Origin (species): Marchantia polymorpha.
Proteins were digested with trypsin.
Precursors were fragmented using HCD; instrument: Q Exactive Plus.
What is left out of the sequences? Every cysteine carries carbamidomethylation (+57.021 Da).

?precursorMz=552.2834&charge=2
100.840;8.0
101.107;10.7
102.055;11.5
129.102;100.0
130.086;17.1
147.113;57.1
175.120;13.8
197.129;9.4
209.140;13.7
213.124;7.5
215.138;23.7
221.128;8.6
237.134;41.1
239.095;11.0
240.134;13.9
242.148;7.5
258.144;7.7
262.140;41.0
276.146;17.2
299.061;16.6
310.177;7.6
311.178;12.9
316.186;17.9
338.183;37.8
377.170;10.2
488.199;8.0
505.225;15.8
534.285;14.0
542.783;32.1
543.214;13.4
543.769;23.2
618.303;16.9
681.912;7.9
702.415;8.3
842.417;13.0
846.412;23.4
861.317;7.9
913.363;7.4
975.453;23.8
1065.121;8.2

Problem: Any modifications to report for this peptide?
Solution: Negative.

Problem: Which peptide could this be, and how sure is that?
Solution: KEEVIQDDK, 99%

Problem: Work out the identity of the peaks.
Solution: 129.102 y1-H2O, 147.113 y1, 262.140 y2, 975.453 y8, 846.412 y7, 543.769 precursor-NH3^2, 130.086 y1-NH3, 618.303 y5, 505.225 y4, 240.134 b2-H2O, 842.417 b7, 102.055 E immonium, 101.107 a1, 377.170 y3, 488.199 y4-NH3, 258.144 b2

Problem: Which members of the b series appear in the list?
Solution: b2 and b7.

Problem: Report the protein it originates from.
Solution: C2H2-type domain-containing protein (AXG93_2035s1720, A0A176VPE9), residues 1003 to 1011; it is shared, with other genes numbering 1.

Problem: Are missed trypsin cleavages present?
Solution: Missed cleavage count: 1; located after K1.

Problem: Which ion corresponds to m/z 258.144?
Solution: m/z 258.144 corresponds to b2, i.e. the first 2 residues (KE), charge 1+.